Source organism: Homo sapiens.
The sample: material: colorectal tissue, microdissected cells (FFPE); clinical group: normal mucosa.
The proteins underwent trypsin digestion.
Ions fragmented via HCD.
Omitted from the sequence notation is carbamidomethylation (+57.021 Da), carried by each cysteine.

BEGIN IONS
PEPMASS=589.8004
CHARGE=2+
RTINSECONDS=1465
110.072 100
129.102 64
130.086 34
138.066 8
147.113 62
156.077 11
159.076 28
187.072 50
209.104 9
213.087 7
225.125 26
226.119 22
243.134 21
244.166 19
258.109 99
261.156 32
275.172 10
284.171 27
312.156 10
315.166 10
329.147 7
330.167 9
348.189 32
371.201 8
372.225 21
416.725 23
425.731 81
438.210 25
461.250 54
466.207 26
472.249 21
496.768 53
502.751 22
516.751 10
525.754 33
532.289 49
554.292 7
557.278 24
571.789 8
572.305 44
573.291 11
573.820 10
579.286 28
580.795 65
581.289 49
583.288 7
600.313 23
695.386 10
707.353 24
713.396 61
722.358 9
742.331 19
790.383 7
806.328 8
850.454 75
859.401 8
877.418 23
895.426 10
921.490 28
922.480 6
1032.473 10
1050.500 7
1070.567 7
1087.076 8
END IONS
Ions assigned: 110.07 Imm-H, 129.10 y1-H2O, 130.09 y1-NH3, 147.11 y1, 159.08 a2, 187.07 b2, 209.10 int. AH, 258.11 b3, 284.17 y2, 329.15 b4, 371.20 y3, 416.73 y7-H2O++, 425.73 y7++, 438.21 a5, 461.25 y8++, 466.21 b5, 472.25 y4, 496.77 y9++, 516.75 b10++, 532.29 y10++, 579.29 b6, 580.80 p-H2O++, 581.29 p-NH3++, 583.29 y5-NH3, 600.31 y5, 695.39 y6-H2O, 707.35 b7, 713.40 y6, 790.38 b8-H2O, 850.45 y7, 877.42 b9-H2O, 895.43 b9, 921.49 y8, 1032.47 b10
Proposed peptide: DAAAHLQTSHK (almost certain, 99%)
Mods: none; Formula: C49H79N17O17; Calculated monoisotopic mass: 1177.5840 Da; Precursor mass error: +1.9 ppm; Share of listed intensity explained: 73%; Protein's organism: Homo sapiens; Measured neutral mass: 1177.586 Da